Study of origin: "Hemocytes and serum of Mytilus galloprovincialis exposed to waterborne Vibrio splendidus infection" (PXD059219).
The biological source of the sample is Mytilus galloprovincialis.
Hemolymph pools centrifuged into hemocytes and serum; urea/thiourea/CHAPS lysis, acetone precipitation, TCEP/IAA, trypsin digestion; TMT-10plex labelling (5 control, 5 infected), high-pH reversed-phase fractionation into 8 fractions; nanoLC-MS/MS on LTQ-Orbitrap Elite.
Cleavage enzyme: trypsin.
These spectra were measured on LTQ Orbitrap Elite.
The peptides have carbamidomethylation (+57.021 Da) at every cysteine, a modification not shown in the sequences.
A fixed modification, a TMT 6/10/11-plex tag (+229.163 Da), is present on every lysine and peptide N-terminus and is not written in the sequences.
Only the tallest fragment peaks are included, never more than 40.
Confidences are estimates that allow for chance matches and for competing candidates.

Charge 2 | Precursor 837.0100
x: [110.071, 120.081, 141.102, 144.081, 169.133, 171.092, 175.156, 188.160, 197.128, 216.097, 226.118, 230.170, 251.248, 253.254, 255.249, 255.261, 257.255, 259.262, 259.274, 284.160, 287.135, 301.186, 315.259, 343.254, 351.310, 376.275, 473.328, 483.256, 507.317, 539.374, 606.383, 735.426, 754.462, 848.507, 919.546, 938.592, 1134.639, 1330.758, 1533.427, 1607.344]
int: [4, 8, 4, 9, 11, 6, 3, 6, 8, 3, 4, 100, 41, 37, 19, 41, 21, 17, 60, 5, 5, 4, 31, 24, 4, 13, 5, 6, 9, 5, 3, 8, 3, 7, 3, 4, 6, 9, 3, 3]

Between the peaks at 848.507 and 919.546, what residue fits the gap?
Measured gap 71.039 versus residue mass 71.037: a match to alanine (A).

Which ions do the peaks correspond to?
whole tag 230.17, internal-PVS 284.16, internal-SQA 287.14, a1+ 315.26, b1+ 343.25, y1+ 376.28, internal-PVSQA 483.26, y2+ 507.32, b3+ 539.37, y3+ 606.38, y4+ 735.43, b5+ 754.46, y5+ 848.51, y6+ 919.55, b7+ 938.59, y8+ 1134.64, y10+ 1330.76

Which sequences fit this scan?
IPVSQAIEVMK [almost certain, 99%]